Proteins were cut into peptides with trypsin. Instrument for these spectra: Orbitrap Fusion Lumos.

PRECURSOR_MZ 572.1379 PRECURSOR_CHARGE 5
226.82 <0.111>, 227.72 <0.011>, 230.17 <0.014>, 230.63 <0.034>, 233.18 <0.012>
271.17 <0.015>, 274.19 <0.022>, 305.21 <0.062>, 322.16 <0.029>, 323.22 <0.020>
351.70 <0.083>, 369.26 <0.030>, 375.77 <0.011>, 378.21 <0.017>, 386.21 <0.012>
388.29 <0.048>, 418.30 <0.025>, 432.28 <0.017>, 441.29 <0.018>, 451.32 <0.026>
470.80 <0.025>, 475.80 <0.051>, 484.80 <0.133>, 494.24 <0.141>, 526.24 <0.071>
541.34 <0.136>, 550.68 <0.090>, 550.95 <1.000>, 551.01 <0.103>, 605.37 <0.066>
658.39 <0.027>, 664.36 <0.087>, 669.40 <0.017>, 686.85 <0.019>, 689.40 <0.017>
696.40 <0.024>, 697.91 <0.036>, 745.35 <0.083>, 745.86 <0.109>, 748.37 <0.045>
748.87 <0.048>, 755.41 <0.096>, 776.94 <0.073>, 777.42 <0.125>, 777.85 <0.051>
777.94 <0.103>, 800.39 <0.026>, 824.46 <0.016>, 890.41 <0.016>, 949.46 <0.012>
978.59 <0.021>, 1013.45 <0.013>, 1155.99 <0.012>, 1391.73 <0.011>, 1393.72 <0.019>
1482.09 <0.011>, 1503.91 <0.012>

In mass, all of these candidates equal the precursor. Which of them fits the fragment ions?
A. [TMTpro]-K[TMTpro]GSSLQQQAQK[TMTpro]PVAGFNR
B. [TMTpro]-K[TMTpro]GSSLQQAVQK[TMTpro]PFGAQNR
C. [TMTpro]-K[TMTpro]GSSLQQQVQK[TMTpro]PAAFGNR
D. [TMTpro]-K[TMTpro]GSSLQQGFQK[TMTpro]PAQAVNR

Option D, [TMTpro]-K[TMTpro]GSSLQQGFQK[TMTpro]PAQAVNR. For the b and y ions, the match counts are 8 for A, 7 for B, 8 for C and 11 for D.

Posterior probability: 99%
Identified fragments: 305.21 is tag ion; 369.26 is b1++; 378.21 is y7++; 432.28 is b3-H2O++; 441.29 is b3++; 475.80 is b4-H2O++; 484.80 is b4++; 541.34 is b5++; 605.37 is b6++; 658.39 is y9++; 669.40 is b7++; 689.40 is b8-NH3++; 697.91 is b8++; 755.41 is y7; 824.46 is y12++